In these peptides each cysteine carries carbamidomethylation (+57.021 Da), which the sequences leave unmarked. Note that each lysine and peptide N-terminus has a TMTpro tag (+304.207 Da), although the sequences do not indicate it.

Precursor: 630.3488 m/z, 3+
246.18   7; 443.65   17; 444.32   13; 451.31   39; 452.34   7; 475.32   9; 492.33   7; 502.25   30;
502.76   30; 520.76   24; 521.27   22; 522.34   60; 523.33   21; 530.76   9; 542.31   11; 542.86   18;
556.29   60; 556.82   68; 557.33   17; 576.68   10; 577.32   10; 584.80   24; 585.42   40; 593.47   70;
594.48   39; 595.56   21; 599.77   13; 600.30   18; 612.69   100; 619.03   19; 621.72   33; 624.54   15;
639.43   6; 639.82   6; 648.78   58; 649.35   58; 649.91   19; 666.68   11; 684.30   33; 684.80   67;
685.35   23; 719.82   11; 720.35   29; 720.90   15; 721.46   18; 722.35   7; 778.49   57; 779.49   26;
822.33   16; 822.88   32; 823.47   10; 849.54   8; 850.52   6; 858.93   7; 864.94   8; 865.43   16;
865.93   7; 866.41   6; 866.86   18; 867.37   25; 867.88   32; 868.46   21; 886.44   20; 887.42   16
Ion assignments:
451.31,y1 +K
522.34,y2 +A
593.47,y3 +A
721.46,y4 +Q
778.49,y5 +G
849.54,y6 +A
502.25,y8(2+) +PG
530.76,y9(2+) +G
639.43,y11(2+) +CG
475.32,b2 +AV
886.44,b6
492.33,b7(2+) +P
520.76,b8(2+) +G
556.29,b9(2+) +A
584.80,b10(2+) +G
648.78,b11(2+) +Q
684.80,b12(2+) +A
720.35,b13(2+) +A
624.54,parent-H2O(3+)
452.34,y1 isotope
523.33,y2 isotope
722.35,y4 isotope
779.49,y5 isotope
Putative peptide: AVHCGGPGAGQAAK
Confidence: 99%
Modified residues: only the fixed ones
Precursor mass error: +0.6 ppm
Bonds covered: 11 of 13
Residues the ladder does not order: A1-V2, C4-G5

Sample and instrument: The analysed material came from Streptomyces formicae. Conditions of this sample: material: whole-cell biomass; medium: SFM agar; time: 5 days growth. Enzymatic digestion was performed using trypsin. Instrument: Orbitrap Eclipse (fragmentation by CID). MS2 resolution: low (0.5 m/z tolerance).